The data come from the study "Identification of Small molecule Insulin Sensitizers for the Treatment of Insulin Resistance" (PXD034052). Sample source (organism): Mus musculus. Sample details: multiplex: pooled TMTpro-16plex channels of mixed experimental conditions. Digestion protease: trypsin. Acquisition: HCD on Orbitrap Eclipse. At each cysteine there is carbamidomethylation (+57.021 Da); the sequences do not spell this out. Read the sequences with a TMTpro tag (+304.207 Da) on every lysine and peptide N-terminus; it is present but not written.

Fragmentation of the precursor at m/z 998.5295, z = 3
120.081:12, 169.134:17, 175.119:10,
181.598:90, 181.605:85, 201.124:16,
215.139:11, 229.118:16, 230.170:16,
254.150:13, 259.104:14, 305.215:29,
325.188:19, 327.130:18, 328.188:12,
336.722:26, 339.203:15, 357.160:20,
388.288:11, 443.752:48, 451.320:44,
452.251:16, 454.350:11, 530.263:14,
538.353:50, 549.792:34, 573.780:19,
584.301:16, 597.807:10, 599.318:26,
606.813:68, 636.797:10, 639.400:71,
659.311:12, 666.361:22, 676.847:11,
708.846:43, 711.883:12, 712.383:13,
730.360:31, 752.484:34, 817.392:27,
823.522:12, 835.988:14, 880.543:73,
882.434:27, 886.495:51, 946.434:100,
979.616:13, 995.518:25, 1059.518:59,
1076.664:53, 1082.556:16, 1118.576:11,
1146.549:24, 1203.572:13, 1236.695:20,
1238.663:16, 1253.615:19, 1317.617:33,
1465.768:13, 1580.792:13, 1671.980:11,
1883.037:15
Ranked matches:
#1 M(ox)FMSELSGNVIDICPVGALTSK - high, 99%
Modifications: oxidation on M1
Mass error: +3.3 ppm
Explained intensity: 58%
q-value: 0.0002
Source protein: NADH-ubiquinone oxidoreductase 75 kDa subunit, mitochondrial (Ndufs1, Q91VD9)
Residues: 213-234
Observed mass: 2992.567 Da
Order not shown by the fragments: V10-I13
Peak labels: 120.081: imm F, 201.124: int LS, 215.139: int LT, 229.118: int ID, 254.150: int PVG, 259.104: int SGN, 305.215: whole tag, 325.188: int PVGA, 328.188: int VID, 357.160: int CPV, 451.320: y1, 452.251: b1, 538.353: y2, 599.318: b2, 639.400: y3, 666.361: b3-CH4SO, 730.360: b3, 752.484: y4, 817.392: b4, 823.522: y5, 880.543: y6, 882.434: b5-CH4SO, 946.434: b5, 979.616: y7, 995.518: b6-CH4SO, 1059.518: b6, 1076.664: y8, 1082.556: b7-CH4SO, 1146.549: b7, 1203.572: b8, 1236.695: y9, 1253.615: b9-CH4SO, 1317.617: b9, 1465.768: b11-CH4SO, 1580.792: b12-CH4SO